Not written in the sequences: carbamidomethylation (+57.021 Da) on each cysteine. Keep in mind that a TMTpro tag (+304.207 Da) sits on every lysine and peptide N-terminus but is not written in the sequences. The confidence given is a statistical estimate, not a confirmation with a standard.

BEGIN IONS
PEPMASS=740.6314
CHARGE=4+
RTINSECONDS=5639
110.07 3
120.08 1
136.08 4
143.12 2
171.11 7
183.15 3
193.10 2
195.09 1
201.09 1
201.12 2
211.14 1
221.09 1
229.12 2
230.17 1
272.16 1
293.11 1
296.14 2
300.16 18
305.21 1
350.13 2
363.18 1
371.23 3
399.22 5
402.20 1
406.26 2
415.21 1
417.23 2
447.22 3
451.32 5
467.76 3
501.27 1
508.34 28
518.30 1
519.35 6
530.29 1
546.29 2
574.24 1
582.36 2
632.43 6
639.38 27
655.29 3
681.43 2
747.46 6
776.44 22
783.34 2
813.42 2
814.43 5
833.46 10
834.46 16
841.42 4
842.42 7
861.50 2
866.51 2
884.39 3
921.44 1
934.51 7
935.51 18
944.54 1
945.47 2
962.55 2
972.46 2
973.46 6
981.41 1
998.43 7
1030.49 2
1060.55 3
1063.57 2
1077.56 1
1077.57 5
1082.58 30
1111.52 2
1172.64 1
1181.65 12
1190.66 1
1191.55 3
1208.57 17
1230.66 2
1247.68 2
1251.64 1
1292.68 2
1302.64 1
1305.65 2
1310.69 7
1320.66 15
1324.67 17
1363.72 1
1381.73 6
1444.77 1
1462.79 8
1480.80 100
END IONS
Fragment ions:
363.18 → y3 +GMR
655.29 → y5 +YE
783.34 → y6 +Q
884.39 → y7 +T
998.43 → y8 +N
1111.52 → y9 +I
1208.57 → y10 +P
406.26 → b1 +T
519.35 → b2 +I
632.43 → b3 +I
747.46 → b4 +D
861.50 → b5 +N
962.55 → b6 +T
1077.57 → b7 +D
1190.66 → b8 +L
1247.68 → b9 +G
981.41 → y8-NH3
1191.55 → y10-NH3
944.54 → b6-H2O
1060.55 → b7-NH3
1172.64 → b8-H2O
1230.66 → b9-NH3
136.08 → Imm-Y
305.21 → whole tag
Likeliest peptide: TIIDNTDLGYEVLPINTQYEGMR
ID confidence: confident
Next best: none
Formula: C124[13C]7H208N30[15N]2O43S
Precursor mass error: -0.1 ppm
Species: Rattus norvegicus
Observed mass: 2958.496 Da
Order not fixed by the main ion series: Y10-L13, Y19-E20, G21-R23

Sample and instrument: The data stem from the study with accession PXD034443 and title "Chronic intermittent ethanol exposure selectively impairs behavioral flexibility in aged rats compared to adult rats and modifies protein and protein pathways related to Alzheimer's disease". The material is from Rattus norvegicus. Experimental condition: material: hippocampus; time: young adult (8 weeks old at start); tmt mix: ethanol gavage and water gavage rats; fraction: 21. Protein cleavage by trypsin. Analysis was carried out on Q Exactive HF.